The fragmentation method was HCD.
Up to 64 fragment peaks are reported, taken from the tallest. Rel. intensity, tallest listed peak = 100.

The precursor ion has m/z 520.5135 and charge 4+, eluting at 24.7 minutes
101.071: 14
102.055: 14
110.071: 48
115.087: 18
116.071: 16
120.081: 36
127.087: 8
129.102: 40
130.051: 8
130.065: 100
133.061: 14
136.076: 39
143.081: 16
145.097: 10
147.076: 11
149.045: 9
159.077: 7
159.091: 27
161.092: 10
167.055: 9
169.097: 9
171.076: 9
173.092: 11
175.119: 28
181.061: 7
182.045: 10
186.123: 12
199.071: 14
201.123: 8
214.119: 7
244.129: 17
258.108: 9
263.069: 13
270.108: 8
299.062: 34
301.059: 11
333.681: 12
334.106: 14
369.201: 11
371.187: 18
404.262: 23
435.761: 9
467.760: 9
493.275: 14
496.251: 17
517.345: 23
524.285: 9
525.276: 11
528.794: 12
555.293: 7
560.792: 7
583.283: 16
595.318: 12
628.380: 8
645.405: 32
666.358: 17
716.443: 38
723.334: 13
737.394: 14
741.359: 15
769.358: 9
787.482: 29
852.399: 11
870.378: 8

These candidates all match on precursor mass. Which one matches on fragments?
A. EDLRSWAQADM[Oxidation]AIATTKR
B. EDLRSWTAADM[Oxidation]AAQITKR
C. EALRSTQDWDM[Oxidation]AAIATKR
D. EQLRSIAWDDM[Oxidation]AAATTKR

Choose B, EDLRSWTAADM[Oxidation]AAQITKR.

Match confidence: 99%
Ion assignments: immonium Q 101.071, a1 102.055, immonium W 159.091, y1 175.119, internal TAA 244.129, internal AAD 258.108, internal ADM[Oxidation] 334.106, y3 404.262, y8-CH4SO++ 435.761, y8++ 467.760, y9-CH4SO++ 493.275, b4-H2O 496.251, y4 517.345, y9++ 525.276, y10-CH4SO++ 528.794, y10++ 560.792, b5-H2O 583.283, y5-NH3 628.380, y5 645.405, y6 716.443, b6-H2O 769.358, y7 787.482